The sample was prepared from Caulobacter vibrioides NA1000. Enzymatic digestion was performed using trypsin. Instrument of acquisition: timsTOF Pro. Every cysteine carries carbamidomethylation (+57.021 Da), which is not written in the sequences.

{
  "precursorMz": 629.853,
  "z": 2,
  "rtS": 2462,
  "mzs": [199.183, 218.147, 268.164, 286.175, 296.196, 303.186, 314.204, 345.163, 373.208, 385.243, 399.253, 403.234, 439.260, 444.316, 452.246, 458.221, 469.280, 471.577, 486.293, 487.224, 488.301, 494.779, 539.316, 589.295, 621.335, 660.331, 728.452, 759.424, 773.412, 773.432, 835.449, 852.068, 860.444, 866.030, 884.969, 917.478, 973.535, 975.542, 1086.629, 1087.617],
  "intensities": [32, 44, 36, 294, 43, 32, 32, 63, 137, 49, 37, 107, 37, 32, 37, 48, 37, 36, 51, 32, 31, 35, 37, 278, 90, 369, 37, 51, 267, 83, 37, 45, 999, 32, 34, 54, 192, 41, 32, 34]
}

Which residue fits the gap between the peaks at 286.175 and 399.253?
Subtraction gives 113.078, which matches the residue mass of leucine or isoleucine (L/I) (113.084).

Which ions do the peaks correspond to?
403.234: y3
589.295: y5
660.331: y6
773.412: y7
860.444: y8
973.535: y9
1086.629: y10
286.175: b3
399.253: b4
486.293: b5
268.164: b3-H2O
621.335: p-NH3²⁺
385.243: internal ALIS

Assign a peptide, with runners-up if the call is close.
1. TALISLAADLDR	0.99

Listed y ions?
y3, y5, y6, y7, y8, y9 and y10.

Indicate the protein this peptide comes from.
Ribonuclease P protein component (rnpA, B8H1E9), residues 110 to 121.